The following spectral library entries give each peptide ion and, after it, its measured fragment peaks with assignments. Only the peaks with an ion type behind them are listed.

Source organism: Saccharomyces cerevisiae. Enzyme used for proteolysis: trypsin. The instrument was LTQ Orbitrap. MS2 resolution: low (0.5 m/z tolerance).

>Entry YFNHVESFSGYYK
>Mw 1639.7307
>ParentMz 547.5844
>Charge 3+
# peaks
peak(283.24, 18) a2
peak(309.23, 6) y5++
peak(311.34, 7) b2
peak(395.90, 15) b6++
peak(439.35, 9) b7++
peak(530.38, 100) y4
peak(531.28, 13) y4 iso1
peak(617.42, 52) y5
peak(618.47, 10) y5 iso1
peak(665.90, 71) y11++
peak(666.59, 46) b11++
peak(764.42, 8) y6
peak(790.46, 11) b6
peak(851.49, 23) y7
peak(852.47, 9) y7 iso1
peak(877.62, 9) b7
How sure: 98%